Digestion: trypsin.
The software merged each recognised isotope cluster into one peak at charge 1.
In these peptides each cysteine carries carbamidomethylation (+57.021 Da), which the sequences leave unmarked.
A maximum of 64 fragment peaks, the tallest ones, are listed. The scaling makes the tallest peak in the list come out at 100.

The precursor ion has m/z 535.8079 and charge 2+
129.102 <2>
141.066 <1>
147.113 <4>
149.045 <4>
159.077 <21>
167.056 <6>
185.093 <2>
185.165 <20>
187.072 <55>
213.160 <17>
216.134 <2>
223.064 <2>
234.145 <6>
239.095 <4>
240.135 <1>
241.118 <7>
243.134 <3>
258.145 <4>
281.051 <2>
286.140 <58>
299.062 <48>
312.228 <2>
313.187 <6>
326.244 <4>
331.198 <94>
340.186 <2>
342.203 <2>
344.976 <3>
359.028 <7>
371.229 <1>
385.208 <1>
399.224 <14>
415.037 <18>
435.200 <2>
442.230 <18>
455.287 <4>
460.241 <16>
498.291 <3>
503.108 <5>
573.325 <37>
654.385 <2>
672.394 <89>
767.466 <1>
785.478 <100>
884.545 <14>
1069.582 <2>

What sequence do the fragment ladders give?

Precursor neutral mass is 1069.601 Da (m/z 535.8079, charge state 2+).

y ladder, starting at 19.018 for water plus a proton, read from the C-terminus:
y1 147.113: +128.095 = K
y2 234.145: +87.032 = S
y3 331.198: +97.053 = P
y4 460.241: +129.043 = E
y5 573.325: +113.084 = L/I
y6 672.394: +99.069 = V
y7 785.478: +113.084 = L/I
y8 884.545: +99.067 = V
From the last y ion up to MH+: 186.06 = possibly W, or A + D, or E + G

b ladder as read from the N-terminus, with a proton (1.007) as the base:
b ion 187.072: +186.065 = possibly W, or A + D, or E + G
b ion 286.140: +99.068 = V
b ion 399.224: +113.084 = L/I
b ion 498.291: +99.067 = V

From these steps alone: <186.065>VLVLEPSK. Each L may be isoleucine.

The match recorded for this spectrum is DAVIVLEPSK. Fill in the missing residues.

DA accounts for the 186.065 gap (calc. 186.064).
The peptide's calculated mass is 1069.602 Da.

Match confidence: high, 99%
Assigned peaks:
129.10 → y1-H2O
147.11 → y1
159.08 → a2
185.09 → internal PS
185.17 → internal VI-CO
187.07 → b2
213.16 → internal VI
216.13 → y2-H2O
234.15 → y2
243.13 → internal LE
258.15 → a3
286.14 → b3
312.23 → internal VIV
313.19 → y3-H2O
326.24 → internal IVL
331.20 → y3
340.19 → internal LEP
342.20 → internal VLE
371.23 → a4
399.22 → b4
442.23 → y4-H2O
455.29 → internal IVLE
460.24 → y4
498.29 → b5
573.33 → y5
654.39 → y6-H2O
672.39 → y6
767.47 → y7-H2O
785.48 → y7
884.55 → y8